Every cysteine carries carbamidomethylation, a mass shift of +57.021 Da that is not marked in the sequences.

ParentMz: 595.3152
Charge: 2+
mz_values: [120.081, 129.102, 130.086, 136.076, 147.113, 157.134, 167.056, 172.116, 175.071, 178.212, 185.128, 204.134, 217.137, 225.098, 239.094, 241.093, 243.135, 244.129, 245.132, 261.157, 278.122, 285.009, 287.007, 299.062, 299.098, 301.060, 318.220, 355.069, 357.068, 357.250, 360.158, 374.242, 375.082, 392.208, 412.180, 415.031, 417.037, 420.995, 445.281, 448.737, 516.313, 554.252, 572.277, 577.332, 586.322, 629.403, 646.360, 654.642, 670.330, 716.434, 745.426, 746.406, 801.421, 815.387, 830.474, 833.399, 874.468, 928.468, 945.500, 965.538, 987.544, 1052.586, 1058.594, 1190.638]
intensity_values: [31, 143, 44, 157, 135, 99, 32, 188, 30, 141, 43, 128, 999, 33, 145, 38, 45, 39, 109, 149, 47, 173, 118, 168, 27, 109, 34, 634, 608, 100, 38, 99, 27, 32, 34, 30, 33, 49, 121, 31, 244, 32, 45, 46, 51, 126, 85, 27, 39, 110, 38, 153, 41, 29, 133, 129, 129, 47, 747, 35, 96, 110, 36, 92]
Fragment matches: 147.113: y1 +K; 261.157: y2 +N; 374.242: y3 +L; 445.281: y4 +A; 516.313: y5 +A; 629.403: y6 +I; 716.434: y7 +S; 830.474: y8 +N; 945.500: y9 +D; 1058.594: y10 +I; 245.132: b2 +MI; 360.158: b3 +D; 129.102: y1-H2O; 130.086: y1-NH3; 244.129: y2-NH3; 928.468: y9-NH3; 217.137: a2; 586.322: p-H2O++; 157.134: internal IA-CO; 185.128: internal IA
Ranking:
#1 MIDNSIAALNK: very high, 99%
Modifications: none
Calculated mass: 1188.6173 Da
Error: -1.2 ppm
Matched intensity: 45%
Bond coverage: 10 of 10
Precursor neutral mass: 1188.616 Da
Order not shown by the fragments: none

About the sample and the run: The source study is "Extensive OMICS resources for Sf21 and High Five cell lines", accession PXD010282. The study's record names Spodoptera frugiperda and Trichoplusia ni. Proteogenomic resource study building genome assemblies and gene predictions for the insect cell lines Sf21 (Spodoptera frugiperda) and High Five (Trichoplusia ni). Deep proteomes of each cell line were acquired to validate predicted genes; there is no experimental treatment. Sample conditions: strain: High Five; material: cells; extract: tryptic peptides, high pH reversed-phase prefractionated; method: MaxQuant Andromeda peak list, HCD FTMS. Enzyme used for proteolysis: trypsin. Processing: isotope clusters collapsed and converted to charge 1; other peaks left as measured.